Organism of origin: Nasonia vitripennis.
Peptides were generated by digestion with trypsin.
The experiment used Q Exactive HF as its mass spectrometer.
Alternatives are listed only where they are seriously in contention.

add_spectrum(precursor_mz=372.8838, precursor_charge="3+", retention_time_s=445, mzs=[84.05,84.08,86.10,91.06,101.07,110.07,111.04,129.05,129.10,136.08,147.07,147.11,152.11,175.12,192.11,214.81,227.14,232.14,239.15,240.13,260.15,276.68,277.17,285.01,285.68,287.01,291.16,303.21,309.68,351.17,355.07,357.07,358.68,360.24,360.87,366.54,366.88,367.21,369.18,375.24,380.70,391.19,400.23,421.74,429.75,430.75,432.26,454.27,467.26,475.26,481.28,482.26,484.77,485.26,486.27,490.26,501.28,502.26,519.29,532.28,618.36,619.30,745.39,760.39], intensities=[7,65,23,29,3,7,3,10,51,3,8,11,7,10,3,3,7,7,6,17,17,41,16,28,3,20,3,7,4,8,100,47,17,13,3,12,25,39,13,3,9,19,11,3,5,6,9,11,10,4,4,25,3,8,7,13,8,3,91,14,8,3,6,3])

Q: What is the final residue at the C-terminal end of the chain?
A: K, lysine.

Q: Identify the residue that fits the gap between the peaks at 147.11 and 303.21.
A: The distance between the peaks is 156.10, which fits the residue mass of arginine (R), 156.10.

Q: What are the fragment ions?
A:
- 147.11: y1
- 303.21: y2
- 152.11: y2 2+
- 432.26: y3
- 519.29: y4
- 260.15: y4 2+
- 618.36: y5
- 309.68: y5 2+
- 430.75: y7 2+
- 129.10: y1-H2O
- 501.28: y4-H2O
- 502.26: y4-NH3
- 421.74: y7-H2O 2+
- 239.15: b2-H2O
- 240.13: b2-NH3
- 369.18: b3-NH3
- 481.28: b4-H2O
- 482.26: b4-NH3
- 101.07: a1
- 366.88: precursor-H2O 3+
- 367.21: precursor-NH3 3+
- 84.05: imm(E-H2O)
- 84.08: imm(K-NH3)
- 86.10: imm(L/I)

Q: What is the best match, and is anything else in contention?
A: QKELVSERK
ID confidence: firm

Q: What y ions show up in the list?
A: y1, y2, y3, y4, y5 and y7.

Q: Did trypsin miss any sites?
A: missed=2; after K2 and R8.

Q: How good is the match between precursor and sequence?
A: Theoretical m/z 372.8839; mass error -0.3 ppm.

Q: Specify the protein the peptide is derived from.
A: Kazal-like domain-containing protein (A0A7M7QMC3), residues 374 to 382; number of other genes with the same peptide: 3.